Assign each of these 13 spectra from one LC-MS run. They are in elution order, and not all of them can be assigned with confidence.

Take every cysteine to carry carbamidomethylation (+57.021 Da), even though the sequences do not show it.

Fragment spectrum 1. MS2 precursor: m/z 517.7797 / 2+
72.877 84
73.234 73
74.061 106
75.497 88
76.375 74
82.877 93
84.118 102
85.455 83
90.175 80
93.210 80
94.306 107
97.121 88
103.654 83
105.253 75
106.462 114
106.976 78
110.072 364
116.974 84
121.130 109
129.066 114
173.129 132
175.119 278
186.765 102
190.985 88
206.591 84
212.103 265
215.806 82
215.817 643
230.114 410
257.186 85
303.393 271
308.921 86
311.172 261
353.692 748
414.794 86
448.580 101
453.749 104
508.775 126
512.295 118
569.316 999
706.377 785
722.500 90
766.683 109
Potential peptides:
- GATVHGHSLR	strong, 95%
Mods: none; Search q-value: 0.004; Measured neutral mass: 1033.545 Da; Residues the ladder does not order: G1-A2, H7-L9
Ions assigned: y1+ = 175.119 | y4+ = 512.295 | y5+ = 569.316 | y6+ = 706.377 | y6++ = 353.692 | y8++ = 453.749 | b2+ = 129.066 | b3+ = 230.114 | b3-H2O+ = 212.103 | b4-H2O+ = 311.172 | precursor-H2O++ = 508.775 | imm(T) = 74.061 | imm(H) = 110.072

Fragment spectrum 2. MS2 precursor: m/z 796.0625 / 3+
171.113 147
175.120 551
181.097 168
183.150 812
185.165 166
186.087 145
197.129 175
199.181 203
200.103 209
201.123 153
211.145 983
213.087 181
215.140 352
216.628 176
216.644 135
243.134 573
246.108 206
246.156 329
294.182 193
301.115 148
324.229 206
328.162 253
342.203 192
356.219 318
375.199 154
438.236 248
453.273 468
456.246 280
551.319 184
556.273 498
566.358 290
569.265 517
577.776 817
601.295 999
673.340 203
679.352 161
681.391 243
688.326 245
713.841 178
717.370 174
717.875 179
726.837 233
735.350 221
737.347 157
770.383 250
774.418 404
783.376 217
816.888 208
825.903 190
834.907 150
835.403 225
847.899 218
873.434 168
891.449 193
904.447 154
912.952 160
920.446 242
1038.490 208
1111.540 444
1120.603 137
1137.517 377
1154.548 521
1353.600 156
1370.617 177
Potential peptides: none found
Measured neutral mass: 2385.166 Da

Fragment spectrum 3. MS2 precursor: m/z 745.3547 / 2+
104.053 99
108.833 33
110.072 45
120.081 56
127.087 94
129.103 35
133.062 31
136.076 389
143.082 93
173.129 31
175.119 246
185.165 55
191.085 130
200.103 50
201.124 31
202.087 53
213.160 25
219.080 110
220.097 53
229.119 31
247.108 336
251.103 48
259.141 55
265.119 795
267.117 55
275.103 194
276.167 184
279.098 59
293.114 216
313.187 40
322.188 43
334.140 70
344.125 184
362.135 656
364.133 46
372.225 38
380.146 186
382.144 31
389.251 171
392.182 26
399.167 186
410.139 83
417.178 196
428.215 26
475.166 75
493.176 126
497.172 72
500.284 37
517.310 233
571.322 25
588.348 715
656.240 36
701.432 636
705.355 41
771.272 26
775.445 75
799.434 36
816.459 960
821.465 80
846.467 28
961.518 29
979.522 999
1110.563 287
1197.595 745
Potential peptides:
- EYSMYDIAQITR	very strong, 99%
Mods: none; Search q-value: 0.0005; Measured neutral mass: 1488.695 Da; Residues the ladder does not order: E1-Y2
Ions assigned: y1+ = 175.119 | y2+ = 276.167 | y3+ = 389.251 | y4+ = 517.310 | y5+ = 588.348 | y6+ = 701.432 | y7+ = 816.459 | y8+ = 979.522 | y9+ = 1110.563 | y10+ = 1197.595 | b2+ = 293.114 | b3+ = 380.146 | y2-NH3+ = 259.141 | y3-NH3+ = 372.225 | y4-NH3+ = 500.284 | y5-NH3+ = 571.322 | y7-NH3+ = 799.434 | y8-H2O+ = 961.518 | b2-H2O+ = 275.103 | b3-H2O+ = 362.135 | b4-H2O+ = 493.176 | b5-H2O+ = 656.240 | b6-H2O+ = 771.272 | a2+ = 265.119 | int SM-CO = 191.085 | int AQ = 200.103 | int DI-CO = 201.124 | int SM = 219.080 | int DI = 229.119 | int YS = 251.103 | int YD = 279.098 | int IAQ = 313.187 | int YSM-H2O = 364.133 | int YSM = 382.144 | int YDI = 392.182 | int MYD = 410.139 | int DIAQ = 428.215 | int SMYD = 497.172 | imm(M) = 104.053 | imm(Y) = 136.076

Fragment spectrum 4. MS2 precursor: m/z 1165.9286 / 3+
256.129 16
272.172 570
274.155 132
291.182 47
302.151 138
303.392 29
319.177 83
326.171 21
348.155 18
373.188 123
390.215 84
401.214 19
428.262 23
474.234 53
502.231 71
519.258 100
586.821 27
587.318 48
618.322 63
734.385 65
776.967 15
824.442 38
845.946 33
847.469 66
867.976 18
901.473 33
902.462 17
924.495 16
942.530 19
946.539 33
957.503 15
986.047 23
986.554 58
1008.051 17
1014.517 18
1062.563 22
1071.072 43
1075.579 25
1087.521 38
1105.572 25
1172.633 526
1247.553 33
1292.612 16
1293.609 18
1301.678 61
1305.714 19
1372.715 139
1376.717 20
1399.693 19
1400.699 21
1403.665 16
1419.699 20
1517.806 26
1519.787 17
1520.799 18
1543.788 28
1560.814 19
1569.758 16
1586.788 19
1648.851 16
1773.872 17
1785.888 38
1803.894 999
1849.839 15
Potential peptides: unassigned
Measured neutral mass: 3494.764 Da

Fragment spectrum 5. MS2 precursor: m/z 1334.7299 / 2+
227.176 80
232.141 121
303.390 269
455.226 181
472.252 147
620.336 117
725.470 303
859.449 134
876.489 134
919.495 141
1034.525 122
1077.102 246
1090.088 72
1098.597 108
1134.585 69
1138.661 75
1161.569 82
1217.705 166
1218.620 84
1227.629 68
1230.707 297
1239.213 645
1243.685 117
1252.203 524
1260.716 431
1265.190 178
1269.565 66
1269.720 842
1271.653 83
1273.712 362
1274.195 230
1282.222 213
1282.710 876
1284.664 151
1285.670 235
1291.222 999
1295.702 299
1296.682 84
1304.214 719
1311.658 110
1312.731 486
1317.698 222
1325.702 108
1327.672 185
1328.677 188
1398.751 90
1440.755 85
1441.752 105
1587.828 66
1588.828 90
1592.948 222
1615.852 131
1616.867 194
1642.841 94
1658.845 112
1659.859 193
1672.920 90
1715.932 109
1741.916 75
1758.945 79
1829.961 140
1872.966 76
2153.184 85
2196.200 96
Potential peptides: unidentified
Measured neutral mass: 2667.445 Da

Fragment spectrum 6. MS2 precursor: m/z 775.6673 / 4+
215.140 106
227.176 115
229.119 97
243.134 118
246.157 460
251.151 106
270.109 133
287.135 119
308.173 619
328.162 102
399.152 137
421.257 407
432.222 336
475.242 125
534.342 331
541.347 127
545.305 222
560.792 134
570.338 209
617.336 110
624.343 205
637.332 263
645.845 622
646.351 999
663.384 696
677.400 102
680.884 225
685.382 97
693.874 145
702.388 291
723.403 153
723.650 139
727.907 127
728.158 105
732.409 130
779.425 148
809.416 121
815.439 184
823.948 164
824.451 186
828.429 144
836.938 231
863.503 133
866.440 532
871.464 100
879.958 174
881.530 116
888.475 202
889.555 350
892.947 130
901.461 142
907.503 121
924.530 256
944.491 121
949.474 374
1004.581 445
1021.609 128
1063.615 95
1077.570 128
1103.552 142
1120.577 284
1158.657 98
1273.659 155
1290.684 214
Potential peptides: no reliable match
Measured neutral mass: 3098.640 Da

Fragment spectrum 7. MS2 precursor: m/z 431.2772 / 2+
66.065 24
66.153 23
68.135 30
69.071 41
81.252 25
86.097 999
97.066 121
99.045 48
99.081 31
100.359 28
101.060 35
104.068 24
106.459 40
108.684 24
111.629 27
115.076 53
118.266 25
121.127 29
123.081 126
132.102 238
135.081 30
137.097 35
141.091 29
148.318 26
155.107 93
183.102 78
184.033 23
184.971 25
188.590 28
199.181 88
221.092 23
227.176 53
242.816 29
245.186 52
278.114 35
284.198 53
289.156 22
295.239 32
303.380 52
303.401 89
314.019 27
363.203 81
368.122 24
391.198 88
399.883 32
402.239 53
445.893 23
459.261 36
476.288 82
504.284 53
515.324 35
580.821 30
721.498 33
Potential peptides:
- LIGYGIIL	weak, 60%
Measured neutral mass: 860.540 Da
Ions assigned: y1+ = 132.102 | y2+ = 245.186 | b2+ = 227.176 | b3+ = 284.198 | b5+ = 504.284 | a2+ = 199.181 | a5+ = 476.288 | int GY = 221.092 | int GYG = 278.114 | int IGYG = 391.198 | imm(L/I) = 86.097

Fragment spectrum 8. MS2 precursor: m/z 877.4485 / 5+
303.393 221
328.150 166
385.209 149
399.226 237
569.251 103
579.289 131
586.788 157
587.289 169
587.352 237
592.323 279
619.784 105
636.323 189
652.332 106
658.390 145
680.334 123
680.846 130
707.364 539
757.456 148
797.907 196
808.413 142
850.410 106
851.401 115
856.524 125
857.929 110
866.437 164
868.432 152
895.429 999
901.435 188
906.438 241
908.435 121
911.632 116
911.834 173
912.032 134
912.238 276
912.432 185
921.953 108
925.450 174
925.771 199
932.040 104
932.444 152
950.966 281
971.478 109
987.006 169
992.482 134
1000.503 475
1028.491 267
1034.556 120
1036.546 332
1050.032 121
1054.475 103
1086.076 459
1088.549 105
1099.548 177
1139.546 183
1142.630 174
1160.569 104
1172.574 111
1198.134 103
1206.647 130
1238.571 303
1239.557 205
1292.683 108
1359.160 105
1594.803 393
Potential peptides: unknown
Measured neutral mass: 4382.206 Da

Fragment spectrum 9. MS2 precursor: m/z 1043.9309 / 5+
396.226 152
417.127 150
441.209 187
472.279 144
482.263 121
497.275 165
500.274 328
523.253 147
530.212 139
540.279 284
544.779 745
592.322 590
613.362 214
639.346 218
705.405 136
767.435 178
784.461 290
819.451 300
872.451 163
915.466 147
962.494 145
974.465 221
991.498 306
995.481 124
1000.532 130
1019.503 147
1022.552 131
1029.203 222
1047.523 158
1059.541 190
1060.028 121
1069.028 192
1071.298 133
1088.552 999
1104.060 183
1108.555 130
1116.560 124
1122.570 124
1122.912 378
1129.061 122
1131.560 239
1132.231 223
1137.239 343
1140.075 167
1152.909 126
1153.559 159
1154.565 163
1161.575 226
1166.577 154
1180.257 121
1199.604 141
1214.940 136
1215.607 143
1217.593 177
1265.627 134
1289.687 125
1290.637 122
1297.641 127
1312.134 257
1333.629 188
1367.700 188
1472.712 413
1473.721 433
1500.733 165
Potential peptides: none found
Measured neutral mass: 5214.618 Da

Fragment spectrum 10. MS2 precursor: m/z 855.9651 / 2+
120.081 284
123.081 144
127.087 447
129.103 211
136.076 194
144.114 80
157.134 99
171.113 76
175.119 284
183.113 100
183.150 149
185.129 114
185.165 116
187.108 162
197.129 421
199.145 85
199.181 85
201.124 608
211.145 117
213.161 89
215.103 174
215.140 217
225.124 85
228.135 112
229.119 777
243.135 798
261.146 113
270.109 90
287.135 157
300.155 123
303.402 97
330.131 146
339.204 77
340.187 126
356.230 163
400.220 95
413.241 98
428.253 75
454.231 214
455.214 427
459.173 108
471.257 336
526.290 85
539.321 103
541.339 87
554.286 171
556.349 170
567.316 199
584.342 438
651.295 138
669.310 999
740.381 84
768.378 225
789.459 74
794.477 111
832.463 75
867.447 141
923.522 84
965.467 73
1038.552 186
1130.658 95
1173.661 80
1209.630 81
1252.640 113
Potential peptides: no reliable match
Measured neutral mass: 1709.916 Da

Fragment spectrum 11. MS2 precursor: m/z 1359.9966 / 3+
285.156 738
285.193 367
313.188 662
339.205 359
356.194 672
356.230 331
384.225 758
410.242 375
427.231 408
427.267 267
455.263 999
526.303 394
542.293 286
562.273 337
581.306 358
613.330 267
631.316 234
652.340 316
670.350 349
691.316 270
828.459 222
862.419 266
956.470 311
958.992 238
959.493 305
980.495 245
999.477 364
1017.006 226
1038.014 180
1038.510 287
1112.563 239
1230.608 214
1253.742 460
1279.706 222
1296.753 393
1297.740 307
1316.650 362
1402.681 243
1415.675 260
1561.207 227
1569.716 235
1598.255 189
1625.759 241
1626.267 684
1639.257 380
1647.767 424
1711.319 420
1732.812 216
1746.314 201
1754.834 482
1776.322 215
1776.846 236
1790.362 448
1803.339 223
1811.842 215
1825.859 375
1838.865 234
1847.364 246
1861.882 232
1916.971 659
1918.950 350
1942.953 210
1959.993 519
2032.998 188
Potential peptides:
- AAVAAAASGISVCM(ox)ATGNSNAGVNGWYLSQLLHKEYHSR	strong, 90%
Mods: oxidation on M14; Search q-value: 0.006; Measured neutral mass: 4076.968 Da; Residues the ladder does not order: A1-A4, I10-N24, G25-L32, H33-K34, Y36-R39
Ions assigned: y4+ = 562.273 | y5+ = 691.316 | y7+ = 956.470 | y15+ = 1916.971 | y15++ = 958.992 | y32++ = 1776.846 | b4+ = 313.188 | b5+ = 384.225 | b6+ = 455.263 | b7+ = 526.303 | b8+ = 613.330 | b9+ = 670.350 | y29-H2O++ = 1639.257 | y33-H2O++ = 1803.339 | y34-H2O++ = 1838.865 | b9-H2O+ = 652.340 | a4+ = 285.193 | a5+ = 356.230 | a6+ = 427.267 | int AAAA = 285.156 | y15++ isotope = 959.493

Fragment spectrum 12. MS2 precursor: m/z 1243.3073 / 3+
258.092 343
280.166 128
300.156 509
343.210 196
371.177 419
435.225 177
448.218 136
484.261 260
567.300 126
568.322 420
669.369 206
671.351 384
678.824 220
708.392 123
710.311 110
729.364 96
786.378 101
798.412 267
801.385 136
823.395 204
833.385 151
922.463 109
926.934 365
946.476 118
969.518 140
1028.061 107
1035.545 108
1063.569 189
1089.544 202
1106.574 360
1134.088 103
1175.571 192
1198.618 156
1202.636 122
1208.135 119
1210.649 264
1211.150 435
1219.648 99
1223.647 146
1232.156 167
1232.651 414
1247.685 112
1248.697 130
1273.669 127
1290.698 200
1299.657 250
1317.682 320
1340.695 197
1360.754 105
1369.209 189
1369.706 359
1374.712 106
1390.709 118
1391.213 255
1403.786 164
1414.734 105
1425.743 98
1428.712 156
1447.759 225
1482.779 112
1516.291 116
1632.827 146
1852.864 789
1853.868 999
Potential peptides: no confident match
Measured neutral mass: 3726.900 Da

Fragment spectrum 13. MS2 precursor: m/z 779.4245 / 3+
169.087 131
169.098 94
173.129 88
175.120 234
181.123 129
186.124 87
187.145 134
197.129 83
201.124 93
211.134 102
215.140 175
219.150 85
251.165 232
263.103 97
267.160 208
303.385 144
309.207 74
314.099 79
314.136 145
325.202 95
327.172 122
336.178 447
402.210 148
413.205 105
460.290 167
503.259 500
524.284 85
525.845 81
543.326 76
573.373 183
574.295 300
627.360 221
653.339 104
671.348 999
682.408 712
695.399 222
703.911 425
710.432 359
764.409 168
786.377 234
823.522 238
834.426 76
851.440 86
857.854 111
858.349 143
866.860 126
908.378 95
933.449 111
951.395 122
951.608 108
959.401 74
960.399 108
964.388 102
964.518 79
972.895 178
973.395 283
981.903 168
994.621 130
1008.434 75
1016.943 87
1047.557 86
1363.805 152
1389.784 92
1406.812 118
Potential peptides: unidentified
Measured neutral mass: 2335.252 Da

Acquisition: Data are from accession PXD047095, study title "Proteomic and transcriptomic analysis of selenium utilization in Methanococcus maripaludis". The sample was sourced from Methanococcus maripaludis. The study asks which genes and proteins of the methanogenic archaeon Methanococcus maripaludis respond to selenium supply. Five replicate cultures grown with selenite (culture 0) were serially passaged eight times in selenium-free medium (cultures 1 to 8), and the proteome and transcriptome of selenium-adequate and selenium-depleted cells were compared. Selenium sources and putative transporter mutants were further tested with a reporter strain. Recorded for this sample: strain: JJ (DSM 2067); genome: CP026606; material: cells; medium: McSe medium. Proteins were subjected to digestion with trypsin. Measured on Q Exactive (HCD).